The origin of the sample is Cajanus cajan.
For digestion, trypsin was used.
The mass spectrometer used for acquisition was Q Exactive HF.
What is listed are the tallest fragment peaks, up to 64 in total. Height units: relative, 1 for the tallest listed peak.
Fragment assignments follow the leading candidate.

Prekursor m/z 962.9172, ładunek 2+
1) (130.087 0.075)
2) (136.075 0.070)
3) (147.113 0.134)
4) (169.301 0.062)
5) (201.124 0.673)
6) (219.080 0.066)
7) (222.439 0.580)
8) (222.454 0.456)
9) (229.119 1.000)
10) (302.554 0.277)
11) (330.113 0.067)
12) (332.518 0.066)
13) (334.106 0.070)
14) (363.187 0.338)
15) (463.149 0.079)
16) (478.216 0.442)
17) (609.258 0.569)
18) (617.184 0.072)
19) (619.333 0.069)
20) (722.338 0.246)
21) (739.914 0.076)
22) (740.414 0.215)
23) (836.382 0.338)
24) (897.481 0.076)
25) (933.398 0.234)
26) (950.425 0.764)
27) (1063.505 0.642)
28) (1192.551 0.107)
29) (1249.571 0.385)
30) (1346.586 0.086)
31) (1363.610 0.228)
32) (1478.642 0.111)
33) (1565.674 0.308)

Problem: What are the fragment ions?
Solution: b2+ at 229.119, y8+ at 950.425, a2+ at 201.124, y9+ at 1063.505, y5+ at 609.258, y4+ at 478.216, y11+ at 1249.571, y3+ at 363.187, y7+ at 836.382, y14+ at 1565.674, y6+ at 722.338, y8-NH3+ at 933.398, y12+ at 1363.610, y1+ at 147.113, y13+ at 1478.642, y10+ at 1192.551, y12-NH3+ at 1346.586, int(EMSD) at 463.149, y1-NH3+ at 130.087, int(MSD) at 334.106, int(MS) at 219.080

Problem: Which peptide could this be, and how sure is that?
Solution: VEMSDNGELNNLMDSEK
Estimated probability: 0.99
Next best: none

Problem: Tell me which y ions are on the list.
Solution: y1, y3, y4, y5, y6, y7, y8, y9, y10, y11, y12, y13 and y14.

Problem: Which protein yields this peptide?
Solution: Glycine cleavage system H protein (KK1_014345, A0A151SVU6), residues 111 to 127.